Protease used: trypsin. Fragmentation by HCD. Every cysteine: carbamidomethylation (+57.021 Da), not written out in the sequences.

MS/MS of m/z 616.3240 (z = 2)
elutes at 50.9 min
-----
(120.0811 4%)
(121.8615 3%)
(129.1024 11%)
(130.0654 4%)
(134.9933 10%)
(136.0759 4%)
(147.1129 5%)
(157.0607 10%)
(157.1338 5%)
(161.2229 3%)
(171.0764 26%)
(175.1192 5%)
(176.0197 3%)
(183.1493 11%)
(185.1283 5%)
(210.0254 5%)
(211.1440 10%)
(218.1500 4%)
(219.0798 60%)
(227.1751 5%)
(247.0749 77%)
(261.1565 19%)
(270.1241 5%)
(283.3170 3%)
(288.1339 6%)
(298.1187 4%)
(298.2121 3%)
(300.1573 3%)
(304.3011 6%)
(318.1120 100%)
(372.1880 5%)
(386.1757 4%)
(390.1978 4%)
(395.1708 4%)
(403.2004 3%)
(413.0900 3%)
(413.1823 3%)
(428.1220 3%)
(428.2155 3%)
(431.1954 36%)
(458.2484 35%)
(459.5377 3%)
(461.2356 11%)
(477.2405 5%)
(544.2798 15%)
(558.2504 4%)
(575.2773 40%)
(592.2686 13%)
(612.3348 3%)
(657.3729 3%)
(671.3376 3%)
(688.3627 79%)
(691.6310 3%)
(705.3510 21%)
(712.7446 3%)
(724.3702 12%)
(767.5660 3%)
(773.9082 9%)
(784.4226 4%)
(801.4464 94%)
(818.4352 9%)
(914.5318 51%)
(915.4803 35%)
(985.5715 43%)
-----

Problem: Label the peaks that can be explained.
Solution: [(129.10, "y(1)-H2O"), (147.11, "y(1)"), (157.13, "int AL-CO"), (185.13, "int AL"), (219.08, "a(2)"), (227.18, "int LL"), (247.07, "b(2)"), (261.16, "y(2)"), (298.21, "int ALL"), (318.11, "b(3)"), (372.19, "y(3)-H2O"), (390.20, "y(3)"), (403.20, "a(4)"), (413.18, "b(4)-H2O"), (428.22, "int LNAE"), (431.20, "b(4)"), (461.24, "y(4)"), (544.28, "b(5)"), (558.25, "y(5)-NH3"), (575.28, "y(5)"), (671.34, "y(6)-NH3"), (688.36, "y(6)"), (784.42, "y(7)-NH3"), (801.45, "y(7)"), (914.53, "y(8)"), (985.57, "y(9)")]

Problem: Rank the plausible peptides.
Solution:
1) DMALLLNAENK | very strong, 99%

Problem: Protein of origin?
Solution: Protein FAM217B (FAM217B, Q9NTX9), residues 157 to 167.

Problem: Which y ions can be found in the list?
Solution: y1, y2, y3, y4, y5, y6, y7, y8 and y9.

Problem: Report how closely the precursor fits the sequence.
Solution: Computed m/z 616.3212, giving +4.6 ppm error.

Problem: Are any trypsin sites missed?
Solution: No missed sites.